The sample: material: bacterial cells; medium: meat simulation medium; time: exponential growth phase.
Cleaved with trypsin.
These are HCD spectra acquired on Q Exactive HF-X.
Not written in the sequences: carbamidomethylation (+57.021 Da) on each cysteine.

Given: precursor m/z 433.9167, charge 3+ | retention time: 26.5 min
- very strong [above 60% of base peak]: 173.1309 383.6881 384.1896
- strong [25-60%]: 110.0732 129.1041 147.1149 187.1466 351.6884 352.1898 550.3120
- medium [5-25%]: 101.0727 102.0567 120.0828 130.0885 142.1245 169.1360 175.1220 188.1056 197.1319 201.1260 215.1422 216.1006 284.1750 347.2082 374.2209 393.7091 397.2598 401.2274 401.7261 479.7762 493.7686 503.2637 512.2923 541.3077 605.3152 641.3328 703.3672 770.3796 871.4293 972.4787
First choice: TVLTVHHDLHK, 0.99
Mass error: +14.4 ppm; Bonds covered: 7 of 10; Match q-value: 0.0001; Protein match: Metal ABC transporter ATP-binding protein (RAK27_11220, A0AAW9K7K1); Protein positions: 186-196; Order not fixed by the main ion series: T1-V2, T4-V5
Interpreted peaks: 147.1149 (y1); 284.1750 (y2); 397.2598 (y3); 512.2923 (y4); 393.7091 (y6^2+); 493.7686 (y8^2+); 550.3120 (y9^2+); 201.1260 (b2); 129.1041 (y1-H2O); 130.0885 (y1-NH3); 541.3077 (y9-H2O^2+); 173.1309 (a2); 110.0732 (imm H)